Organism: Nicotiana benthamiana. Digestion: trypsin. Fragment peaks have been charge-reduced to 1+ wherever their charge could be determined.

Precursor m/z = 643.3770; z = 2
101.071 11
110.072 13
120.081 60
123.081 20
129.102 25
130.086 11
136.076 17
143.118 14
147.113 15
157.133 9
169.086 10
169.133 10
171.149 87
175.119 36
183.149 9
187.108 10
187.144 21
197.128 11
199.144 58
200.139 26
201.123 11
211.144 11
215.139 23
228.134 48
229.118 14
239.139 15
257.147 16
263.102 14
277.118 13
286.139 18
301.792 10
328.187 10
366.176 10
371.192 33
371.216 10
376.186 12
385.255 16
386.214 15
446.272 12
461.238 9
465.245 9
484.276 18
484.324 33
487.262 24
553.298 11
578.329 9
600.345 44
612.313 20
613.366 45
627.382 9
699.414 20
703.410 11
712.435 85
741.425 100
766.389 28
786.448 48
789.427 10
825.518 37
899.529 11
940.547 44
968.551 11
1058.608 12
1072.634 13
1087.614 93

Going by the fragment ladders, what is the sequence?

The precursor sits at m/z 643.3770 with charge 2+, so the neutral mass is 1284.739 Da.

y series from the C-terminal end, starting value H2O + H+ (19.018):
y1 175.119: +156.101 = R
y3 385.255: +210.136 = a gap, perhaps L/I + P
y4 484.324: +99.069 = V
y5 613.366: +129.042 = E
y6 712.435: +99.069 = V
y7 825.518: +113.083 = L/I
y8 940.547: +115.029 = D
y9 1087.614: +147.067 = F
From the last y ion up to MH+: 198.13 = possibly V + V

b series, reading in from the N-terminus, initial value a proton (1.007):
b2 199.144: +198.137 = possibly V + V
b4 461.238: +262.094 = a gap, perhaps D + F, or M + M

That gives <gap 198.137>FDLVEV<gap 210.136>R; these steps do not settle the rest. L = Leu or Ile.

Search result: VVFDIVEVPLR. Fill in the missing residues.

- VV: calculated 198.137, observed 198.137
- PL: calculated 210.137, observed 210.136
Total: 1284.744 Da calculated, 1284.739 Da from the precursor.

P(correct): 0.99
Peaks accounted for:
m/z 175.119: y1
m/z 385.255: y3
m/z 484.324: y4
m/z 613.366: y5
m/z 712.435: y6
m/z 825.518: y7
m/z 940.547: y8
m/z 1087.614: y9
m/z 199.144: b2
m/z 461.238: b4
m/z 171.149: a2
m/z 328.187: DIV internal
m/z 376.186: FDI internal
m/z 120.081: F immonium